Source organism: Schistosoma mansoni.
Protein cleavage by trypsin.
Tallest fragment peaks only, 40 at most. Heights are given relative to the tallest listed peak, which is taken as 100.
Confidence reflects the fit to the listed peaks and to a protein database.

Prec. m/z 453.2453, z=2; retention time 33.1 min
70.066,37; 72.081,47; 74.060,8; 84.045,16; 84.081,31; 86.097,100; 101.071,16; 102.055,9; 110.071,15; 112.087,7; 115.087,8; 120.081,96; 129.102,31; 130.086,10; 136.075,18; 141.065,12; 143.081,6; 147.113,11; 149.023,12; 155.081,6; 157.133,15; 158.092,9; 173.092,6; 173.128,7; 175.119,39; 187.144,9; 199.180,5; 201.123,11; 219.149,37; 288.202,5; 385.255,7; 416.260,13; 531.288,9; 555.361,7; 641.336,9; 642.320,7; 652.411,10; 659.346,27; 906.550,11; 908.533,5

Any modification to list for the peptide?
No.

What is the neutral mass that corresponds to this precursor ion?
In daltons, 904.476, from (m/z − 1.00728) × 2.

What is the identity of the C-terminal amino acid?
That is arginine (R).

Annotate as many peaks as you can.
175.119 -> y1 +R | 288.202 -> y2 +L | 416.260 -> y3 +Q | 531.288 -> y4 +D | 659.346 -> y5 +Q | 158.092 -> y1-NH3 | 641.336 -> y5-H2O | 642.320 -> y5-NH3 | 219.149 -> a2 | 72.081 -> immonium V | 84.045 -> immonium Q-NH3 | 86.097 -> immonium L/I | 101.071 -> immonium Q | 112.087 -> immonium R-NH3 | 120.081 -> immonium F

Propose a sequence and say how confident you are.
FVQDQLR
ID confidence: very strong

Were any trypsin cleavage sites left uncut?
Zero missed sites.

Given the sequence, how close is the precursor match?
Computed m/z 453.2456, giving -0.7 ppm error.

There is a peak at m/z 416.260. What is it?
m/z 416.260, ion y3, the last 3 residues (QLR), charge 1+.